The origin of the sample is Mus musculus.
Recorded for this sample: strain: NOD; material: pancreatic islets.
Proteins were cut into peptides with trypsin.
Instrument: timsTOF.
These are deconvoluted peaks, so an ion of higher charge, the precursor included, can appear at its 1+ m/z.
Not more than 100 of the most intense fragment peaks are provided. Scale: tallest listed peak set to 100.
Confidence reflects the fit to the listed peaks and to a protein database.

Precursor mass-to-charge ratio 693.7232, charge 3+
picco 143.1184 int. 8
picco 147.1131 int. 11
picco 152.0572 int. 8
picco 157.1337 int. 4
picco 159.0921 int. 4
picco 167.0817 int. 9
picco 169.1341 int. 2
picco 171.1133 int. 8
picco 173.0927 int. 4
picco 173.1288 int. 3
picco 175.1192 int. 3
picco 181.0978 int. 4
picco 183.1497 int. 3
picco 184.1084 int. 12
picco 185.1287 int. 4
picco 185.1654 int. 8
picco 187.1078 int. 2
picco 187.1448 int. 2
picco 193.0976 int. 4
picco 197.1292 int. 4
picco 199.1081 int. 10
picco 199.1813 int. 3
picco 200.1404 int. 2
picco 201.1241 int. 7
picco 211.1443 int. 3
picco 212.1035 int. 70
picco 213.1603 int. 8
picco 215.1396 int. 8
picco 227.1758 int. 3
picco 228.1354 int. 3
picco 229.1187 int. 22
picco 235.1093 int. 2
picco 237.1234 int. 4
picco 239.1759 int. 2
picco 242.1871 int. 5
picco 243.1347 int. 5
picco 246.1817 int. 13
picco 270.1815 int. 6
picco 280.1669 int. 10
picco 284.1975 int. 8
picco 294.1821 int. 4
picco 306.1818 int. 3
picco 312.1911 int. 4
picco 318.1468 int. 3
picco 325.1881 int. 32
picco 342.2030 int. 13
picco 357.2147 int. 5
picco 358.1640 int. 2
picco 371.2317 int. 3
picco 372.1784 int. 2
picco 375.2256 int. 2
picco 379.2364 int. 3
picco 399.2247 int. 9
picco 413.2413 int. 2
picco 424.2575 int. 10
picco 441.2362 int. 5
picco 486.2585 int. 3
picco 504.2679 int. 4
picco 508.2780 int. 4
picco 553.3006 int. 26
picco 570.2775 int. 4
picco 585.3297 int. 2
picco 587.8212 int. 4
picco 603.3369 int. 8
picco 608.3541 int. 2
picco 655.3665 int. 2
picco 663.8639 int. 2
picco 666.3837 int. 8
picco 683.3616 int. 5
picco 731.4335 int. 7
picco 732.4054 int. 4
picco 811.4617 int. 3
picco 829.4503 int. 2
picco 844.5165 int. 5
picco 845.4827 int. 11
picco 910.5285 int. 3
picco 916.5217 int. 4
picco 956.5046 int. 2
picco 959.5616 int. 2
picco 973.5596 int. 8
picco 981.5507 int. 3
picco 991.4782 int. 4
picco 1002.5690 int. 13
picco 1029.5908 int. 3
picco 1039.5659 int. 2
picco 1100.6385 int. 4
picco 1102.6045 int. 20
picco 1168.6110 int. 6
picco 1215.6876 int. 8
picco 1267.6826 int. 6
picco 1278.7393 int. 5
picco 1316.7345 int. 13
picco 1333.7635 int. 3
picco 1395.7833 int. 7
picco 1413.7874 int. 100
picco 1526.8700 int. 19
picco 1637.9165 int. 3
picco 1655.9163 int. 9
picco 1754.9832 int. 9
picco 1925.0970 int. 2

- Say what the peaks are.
  147.1131 [y1 +K], 246.1817 [y2 +V], 375.2256 [y3 +E], 504.2679 [y4 +E], 603.3369 [y5 +V], 731.4335 [y6 +K], 844.5165 [y7 +L], 973.5596 [y8 +E], 1102.6045 [y9 +E], 1215.6876 [y10 +L], 1316.7345 [y11 +T], 1413.7874 [y12 +P], 1526.8700 [y13 +L], 1655.9163 [y14 +E], 1754.9832 [y15 +V], 1925.0970 [y17 +GI], 212.1035 [b2 +(+57.02)-PG], 325.1881 [b3 +I], 424.2575 [b4 +V], 553.3006 [b5 +E], 666.3837 [b6 +L], 357.2147 [y3-H2O], 486.2585 [y4-H2O], 585.3297 [y5-H2O], 1395.7833 [y12-H2O], 1637.9165 [y14-H2O], 959.5616 [b9-H2O], 184.1084 [a2], 143.1184 [internal-GI-CO], 171.1133 [internal-GI], 181.0978 [internal-PT-H2O], 183.1497 [internal-LP-CO], 185.1654 [internal-IV-CO], 187.1448 [internal-TL-CO], 197.1292 [internal-TL-H2O], 199.1081 [internal-PT], 201.1241 [internal-VE-CO], 211.1443 [internal-LP], 213.1603 [internal-IV], 215.1396 [internal-TL], 229.1187 [internal-VE], 242.1871 [internal-LK], 243.1347 [internal-EL], 270.1815 [internal-GIV], 294.1821 [internal-LPT-H2O], 312.1911 [internal-LPT], 342.2030 [internal-IVE], 358.1640 [internal-VEE], 371.2317 [internal-ELK], 372.1784 [internal-LEE], 399.2247 [internal-GIVE], 441.2362 [internal-ELPT], 570.2775 [internal-PTLEE], 683.3616 [internal-PTLEEL]

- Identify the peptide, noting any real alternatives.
  (+57.02)-PGIVELPTLEELKVEEVK
Estimated confidence: fairly confident, 90%

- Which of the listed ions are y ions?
  y1, y2, y3, y4, y5, y6, y7, y8, y9, y10, y11, y12, y13, y14, y15 and y17.

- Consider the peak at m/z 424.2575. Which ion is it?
  You are looking at b4 at m/z 424.2575, which corresponds to the first 4 residues (PGIV), charge 1+.